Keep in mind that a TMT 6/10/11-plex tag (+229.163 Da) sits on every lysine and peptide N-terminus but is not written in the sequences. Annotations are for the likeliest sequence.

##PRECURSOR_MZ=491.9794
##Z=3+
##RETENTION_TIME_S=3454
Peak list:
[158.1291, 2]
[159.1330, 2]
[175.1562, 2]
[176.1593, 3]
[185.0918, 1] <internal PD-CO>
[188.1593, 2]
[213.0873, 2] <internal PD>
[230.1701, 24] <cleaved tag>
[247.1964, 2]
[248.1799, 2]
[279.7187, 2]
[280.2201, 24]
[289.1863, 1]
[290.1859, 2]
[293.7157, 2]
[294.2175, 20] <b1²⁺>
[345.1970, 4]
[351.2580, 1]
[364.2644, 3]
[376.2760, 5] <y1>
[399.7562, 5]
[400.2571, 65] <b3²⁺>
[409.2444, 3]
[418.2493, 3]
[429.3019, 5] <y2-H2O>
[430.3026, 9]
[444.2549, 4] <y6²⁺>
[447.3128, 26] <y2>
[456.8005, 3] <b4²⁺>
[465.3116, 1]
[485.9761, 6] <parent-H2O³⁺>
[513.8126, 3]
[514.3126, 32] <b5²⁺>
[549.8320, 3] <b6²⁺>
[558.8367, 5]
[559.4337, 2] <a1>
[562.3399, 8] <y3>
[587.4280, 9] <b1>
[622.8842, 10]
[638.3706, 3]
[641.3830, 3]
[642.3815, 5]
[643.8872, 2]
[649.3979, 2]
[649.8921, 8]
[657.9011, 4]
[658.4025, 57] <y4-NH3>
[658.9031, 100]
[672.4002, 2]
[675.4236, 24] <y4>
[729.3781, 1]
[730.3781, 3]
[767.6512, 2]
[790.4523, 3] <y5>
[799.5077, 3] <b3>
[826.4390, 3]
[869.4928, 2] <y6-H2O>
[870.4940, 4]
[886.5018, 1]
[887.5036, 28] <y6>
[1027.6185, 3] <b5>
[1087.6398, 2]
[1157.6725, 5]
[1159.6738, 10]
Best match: KPDLDAK, 99%
Mods: only the fixed ones | Elemental formula: C58[13C]12H119N12[15N]3O18 | Calculated mass: 1472.9171 Da | Precursor mass error: -0.5 ppm | Explained intensity: 57% | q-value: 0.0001 | Protein match: Small ribosomal subunit protein uS3 (rpsC, A0A0E3CPD9) | Taxon: Lacticaseibacillus rhamnosus | Neutral mass: 1472.916 Da | Residues the ladder does not order: none

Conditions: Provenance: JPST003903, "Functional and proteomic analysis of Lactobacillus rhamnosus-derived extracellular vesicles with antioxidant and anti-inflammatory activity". The sample is from Lacticaseibacillus rhamnosus. Sample conditions: strain: BS-Pro-8 (KCTC 15876BP); material: bacterial vesicles (extracellular vesicles and cell-derived vesicles, pooled); method: TMT 6-plex, nano-LC C18, Orbitrap Exploris 480; tmt channels: extracellular vesicles and cell-derived vesicles. Cleaved with trypsin. Note that fragmentation was by HCD.